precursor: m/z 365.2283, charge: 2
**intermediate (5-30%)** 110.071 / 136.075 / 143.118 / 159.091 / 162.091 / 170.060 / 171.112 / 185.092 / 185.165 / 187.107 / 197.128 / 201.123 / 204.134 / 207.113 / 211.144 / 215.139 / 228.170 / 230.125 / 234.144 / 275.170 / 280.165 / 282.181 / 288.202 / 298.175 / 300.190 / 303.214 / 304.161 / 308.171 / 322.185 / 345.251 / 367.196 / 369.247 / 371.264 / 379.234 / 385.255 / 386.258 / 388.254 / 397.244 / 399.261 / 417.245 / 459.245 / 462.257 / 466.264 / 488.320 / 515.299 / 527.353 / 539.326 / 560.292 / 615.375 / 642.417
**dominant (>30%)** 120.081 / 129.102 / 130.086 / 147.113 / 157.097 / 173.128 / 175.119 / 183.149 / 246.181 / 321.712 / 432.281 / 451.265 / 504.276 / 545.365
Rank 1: SPLSVVK
P(correct): 0.99
PTMs: none
Precursor error: -1.6 ppm
Backbone bonds with an ion: 6 of 6
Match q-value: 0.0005
Protein: Lysine-specific demethylase 4B (KDM4B, O94953)
Ions assigned: 321.712 y6^2+; 545.365 y5; 157.097 a2; 432.281 y4; 147.113 y1; 129.102 y1-H2O; 173.128 int LS-CO; 246.181 y2; 130.086 y1-NH3; 183.149 int PL-CO; 185.092 b2; 282.181 int LSV-H2O; 280.165 b3-H2O; 211.144 int PL; 187.107 int SV; 201.123 int LS; 642.417 y6; 397.244 int PLSV; 298.175 b3; 300.190 int LSV; 367.196 b4-H2O; 345.251 y3; 466.264 b5-H2O; 228.170 y2-H2O; 399.261 int LSVV; 527.353 y5-H2O

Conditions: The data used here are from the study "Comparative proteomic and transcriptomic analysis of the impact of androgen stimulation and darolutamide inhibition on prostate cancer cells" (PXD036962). The material is from Homo sapiens. Recorded for this sample: strain: VCaP; material: prostate cancer cell line. Enzymatic digestion was performed using trypsin. Run on Q Exactive Plus, fragmented with HCD.